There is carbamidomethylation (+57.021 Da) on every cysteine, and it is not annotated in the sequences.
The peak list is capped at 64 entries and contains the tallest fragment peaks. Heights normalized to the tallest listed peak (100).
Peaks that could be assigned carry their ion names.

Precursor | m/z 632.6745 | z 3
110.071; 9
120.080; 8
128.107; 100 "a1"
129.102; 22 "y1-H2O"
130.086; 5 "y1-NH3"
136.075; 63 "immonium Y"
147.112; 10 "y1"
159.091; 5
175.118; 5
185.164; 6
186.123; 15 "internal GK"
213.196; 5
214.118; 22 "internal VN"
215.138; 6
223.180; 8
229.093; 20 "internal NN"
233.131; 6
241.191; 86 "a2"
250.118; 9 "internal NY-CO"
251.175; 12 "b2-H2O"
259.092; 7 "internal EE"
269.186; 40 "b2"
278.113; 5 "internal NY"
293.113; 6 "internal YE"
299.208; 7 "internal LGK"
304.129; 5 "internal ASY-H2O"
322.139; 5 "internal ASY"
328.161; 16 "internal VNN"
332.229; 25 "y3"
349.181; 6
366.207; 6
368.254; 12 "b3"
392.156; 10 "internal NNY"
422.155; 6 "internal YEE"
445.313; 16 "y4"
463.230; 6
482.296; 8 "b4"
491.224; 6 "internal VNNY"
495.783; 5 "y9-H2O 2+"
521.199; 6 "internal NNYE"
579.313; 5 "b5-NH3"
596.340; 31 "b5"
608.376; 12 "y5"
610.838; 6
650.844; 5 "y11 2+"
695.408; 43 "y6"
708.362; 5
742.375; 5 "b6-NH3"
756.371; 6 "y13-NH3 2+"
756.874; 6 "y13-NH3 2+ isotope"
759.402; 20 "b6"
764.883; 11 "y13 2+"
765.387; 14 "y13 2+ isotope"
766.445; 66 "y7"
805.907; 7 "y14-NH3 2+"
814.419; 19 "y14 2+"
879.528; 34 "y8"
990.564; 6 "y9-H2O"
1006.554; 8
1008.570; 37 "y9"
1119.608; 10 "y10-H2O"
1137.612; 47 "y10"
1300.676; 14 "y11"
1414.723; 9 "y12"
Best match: (ac)-LIVNNYEELASYLGKK
Certainty: 0.70

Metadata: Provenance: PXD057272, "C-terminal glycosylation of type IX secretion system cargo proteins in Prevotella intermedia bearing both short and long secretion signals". The sample originates from Prevotella intermedia ATCC 25611 = DSM 20706. Sample conditions: strain: ATCC 25611; medium: brain-heart infusion and tryptic soy broth with hemin, vitamin K and cysteine; time: 24 h growth. The digestion used trypsin. Instrument of acquisition: Orbitrap Fusion Lumos.